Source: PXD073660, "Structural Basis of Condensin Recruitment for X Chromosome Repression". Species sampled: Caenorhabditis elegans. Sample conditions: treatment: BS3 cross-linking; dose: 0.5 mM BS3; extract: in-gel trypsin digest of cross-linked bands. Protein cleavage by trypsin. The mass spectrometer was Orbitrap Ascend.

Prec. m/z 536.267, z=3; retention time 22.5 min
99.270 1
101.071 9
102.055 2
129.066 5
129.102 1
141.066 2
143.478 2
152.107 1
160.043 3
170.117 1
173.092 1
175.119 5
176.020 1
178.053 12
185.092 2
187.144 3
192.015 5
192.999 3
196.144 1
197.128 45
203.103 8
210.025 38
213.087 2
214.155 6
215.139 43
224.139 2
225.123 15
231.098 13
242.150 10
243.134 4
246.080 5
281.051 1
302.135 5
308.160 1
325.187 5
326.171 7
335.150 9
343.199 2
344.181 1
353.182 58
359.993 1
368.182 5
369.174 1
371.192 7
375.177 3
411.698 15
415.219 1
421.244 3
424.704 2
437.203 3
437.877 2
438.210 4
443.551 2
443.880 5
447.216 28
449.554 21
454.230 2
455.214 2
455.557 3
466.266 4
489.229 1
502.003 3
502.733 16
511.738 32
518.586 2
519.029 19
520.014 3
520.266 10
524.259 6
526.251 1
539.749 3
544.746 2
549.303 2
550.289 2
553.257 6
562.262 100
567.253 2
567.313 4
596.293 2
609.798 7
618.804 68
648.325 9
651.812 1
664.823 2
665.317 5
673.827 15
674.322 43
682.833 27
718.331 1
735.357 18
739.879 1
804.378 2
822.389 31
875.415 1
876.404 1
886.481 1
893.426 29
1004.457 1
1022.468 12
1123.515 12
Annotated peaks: 175.119 -> y1 +R, 335.150 -> y2 +C[Carbamidomethyl], 520.266 -> y3 +K[Carbamidomethyl], 648.325 -> y4 +Q, 735.357 -> y5 +S, 368.182 -> y5 2+, 822.389 -> y6 +S, 411.698 -> y6 2+, 893.426 -> y7 +A, 447.216 -> y7 2+, 1022.468 -> y8 +E, 511.738 -> y8 2+, 1123.515 -> y9 +T, 562.262 -> y9 2+, 618.804 -> y10 2+ +L, 682.833 -> y11 2+ +Q, 455.557 -> y11 3+, 243.134 -> b2 +EL, 371.192 -> b3 +Q, 718.331 -> y5-NH3, 804.378 -> y6-H2O, 875.415 -> y7-H2O, 876.404 -> y7-NH3, 438.210 -> y7-H2O 2+, 1004.457 -> y8-H2O, 502.733 -> y8-H2O 2+, 553.257 -> y9-H2O 2+, 609.798 -> y10-H2O 2+, 673.827 -> y11-H2O 2+, 674.322 -> y11-NH3 2+, 225.123 -> b2-H2O, 353.182 -> b3-H2O, 466.266 -> b4-H2O, 567.313 -> b5-H2O, 102.055 -> a1, 215.139 -> a2, 343.199 -> a3, 203.103 -> int TE-CO, 213.087 -> int TE-H2O, 214.155 -> int LQ-CO, 231.098 -> int TE, 242.150 -> int LQ, 302.135 -> int TEA, 326.171 -> int LTE-H2O, 344.181 -> int LTE, 415.219 -> int LTEA, 101.071 -> immonium Q
Rank 1: ELQLTEASSQK[Carbamidomethyl]C[Carbamidomethyl]R
Match confidence: 0.90
Modified residues: carbamidomethylation on K11 and carbamidomethylation on C12 | Molecular formula: C64H111N21O25S | Monoisotopic mass: 1605.7781 Da | Matched intensity: 74% | Bonds covered: 11 of 12 | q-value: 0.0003 | From protein: Mitotic chromosome and X-chromosome-associated protein mix-1 (mix-1, Q09591) | Protein positions: 716-728 | Taxon: Caenorhabditis elegans | Neutral mass: 1605.779 Da | Residues the ladder does not order: E1-L2